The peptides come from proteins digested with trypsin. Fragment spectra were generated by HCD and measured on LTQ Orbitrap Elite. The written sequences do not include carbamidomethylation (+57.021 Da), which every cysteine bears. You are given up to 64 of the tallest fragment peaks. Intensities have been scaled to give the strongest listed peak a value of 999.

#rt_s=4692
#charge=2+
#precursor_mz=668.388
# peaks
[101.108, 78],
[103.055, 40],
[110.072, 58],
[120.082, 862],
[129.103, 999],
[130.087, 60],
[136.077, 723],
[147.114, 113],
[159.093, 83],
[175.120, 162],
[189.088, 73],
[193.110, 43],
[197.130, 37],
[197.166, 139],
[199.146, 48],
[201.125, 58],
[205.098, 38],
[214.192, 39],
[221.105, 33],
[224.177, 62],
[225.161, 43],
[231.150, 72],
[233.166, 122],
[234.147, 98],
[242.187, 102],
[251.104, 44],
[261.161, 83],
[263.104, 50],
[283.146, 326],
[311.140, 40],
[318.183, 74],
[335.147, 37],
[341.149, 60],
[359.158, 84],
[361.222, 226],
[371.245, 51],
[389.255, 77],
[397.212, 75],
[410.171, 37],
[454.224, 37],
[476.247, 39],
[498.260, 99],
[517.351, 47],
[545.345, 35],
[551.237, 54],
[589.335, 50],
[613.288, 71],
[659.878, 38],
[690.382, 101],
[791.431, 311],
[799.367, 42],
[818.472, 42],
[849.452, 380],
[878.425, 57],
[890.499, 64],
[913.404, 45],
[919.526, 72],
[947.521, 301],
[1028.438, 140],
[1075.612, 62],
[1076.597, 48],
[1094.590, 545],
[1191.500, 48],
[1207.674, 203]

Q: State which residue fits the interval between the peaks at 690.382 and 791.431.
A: The residue mass of threonine (T) is 101.048, which matches the gap of 101.049.

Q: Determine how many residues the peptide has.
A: The peptide has 12 residues.

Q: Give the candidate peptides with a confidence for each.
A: KLFGVTTLDSVR 99%

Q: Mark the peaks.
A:
101.108	a1
120.082	imm. F
175.120	y1
201.125	internal VT
205.098	internal FG
214.192	a2
224.177	b2-H2O
225.161	b2-NH3
233.166	internal LF-CO
242.187	b2
261.161	internal LF
318.183	internal LFG
361.222	y3
371.245	b3-H2O
389.255	b3
476.247	y4
517.351	a5
545.345	b5
589.335	y5
659.878	precursor-NH3++
690.382	y6
791.431	y7
890.499	y8
947.521	y9
1094.590	y10
1207.674	y11

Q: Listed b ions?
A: b2, b3 and b5.

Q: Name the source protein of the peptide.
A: Malate dehydrogenase (MDH1-3, Q5A5S6), residues 147 to 158.

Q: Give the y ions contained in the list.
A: y1, y3, y4, y5, y6, y7, y8, y9, y10 and y11.

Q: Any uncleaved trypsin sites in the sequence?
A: Yes, 1: after K1.